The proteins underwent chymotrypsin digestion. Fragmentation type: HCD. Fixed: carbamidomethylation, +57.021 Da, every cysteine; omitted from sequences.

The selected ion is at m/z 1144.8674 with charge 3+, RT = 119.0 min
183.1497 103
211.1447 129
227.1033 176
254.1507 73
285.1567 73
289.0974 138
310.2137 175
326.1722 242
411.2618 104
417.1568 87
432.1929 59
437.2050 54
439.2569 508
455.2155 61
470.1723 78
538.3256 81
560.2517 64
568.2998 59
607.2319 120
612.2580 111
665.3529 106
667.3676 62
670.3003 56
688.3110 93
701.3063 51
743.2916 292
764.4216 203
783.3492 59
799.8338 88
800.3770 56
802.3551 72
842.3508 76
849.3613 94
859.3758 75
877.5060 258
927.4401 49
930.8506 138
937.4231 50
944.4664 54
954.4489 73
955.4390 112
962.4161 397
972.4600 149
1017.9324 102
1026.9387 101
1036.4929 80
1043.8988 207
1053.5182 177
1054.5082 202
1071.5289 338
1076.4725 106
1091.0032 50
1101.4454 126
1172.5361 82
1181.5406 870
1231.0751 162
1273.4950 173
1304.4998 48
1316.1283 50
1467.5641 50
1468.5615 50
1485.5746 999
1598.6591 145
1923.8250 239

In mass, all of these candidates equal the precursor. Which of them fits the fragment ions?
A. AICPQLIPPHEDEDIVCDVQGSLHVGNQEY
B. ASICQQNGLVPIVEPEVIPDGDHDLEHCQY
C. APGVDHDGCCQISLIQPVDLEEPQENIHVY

ASICQQNGLVPIVEPEVIPDGDHDLEHCQY, labeled B. Looking at matched b and y ions, we get 0 for A, 23 for B and 0 for C.

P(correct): 0.99
Assignments: 183.1497 is internal-PI-CO; 211.1447 is internal-PI; 227.1033 is internal-EP; 254.1507 is b3-H2O; 285.1567 is internal-NGL; 289.0974 is internal-CQ; 310.2137 is internal-LVP; 326.1722 is internal-VEP; 417.1568 is internal-CQQ; 432.1929 is b4; 439.2569 is internal-PIVE; 455.2155 is internal-VEPE; 470.1723 is y3; 560.2517 is b5; 607.2319 is y4; 665.3529 is internal-PIVEPE; 670.3003 is b6-H2O; 688.3110 is b6; 743.2916 is y12^2; 799.8338 is y13^2; 802.3551 is b7; 842.3508 is b8-NH3; 849.3613 is y6; 859.3758 is b8; 944.4664 is a9; 954.4489 is b9-H2O; 955.4390 is b9-NH3; 962.4161 is y16^2; 972.4600 is b9; 1017.9324 is y17-H2O^2; 1026.9387 is y17^2; 1053.5182 is b10-H2O; 1054.5082 is b10-NH3; 1071.5289 is b10; 1076.4725 is y18^2; 1101.4454 is y8; 1172.5361 is y20-H2O^2; 1181.5406 is y20^2; 1231.0751 is y21^2; 1273.4950 is y10; 1316.1283 is y23^2; 1467.5641 is y12-H2O; 1468.5615 is y12-NH3; 1485.5746 is y12; 1598.6591 is y13; 1923.8250 is y16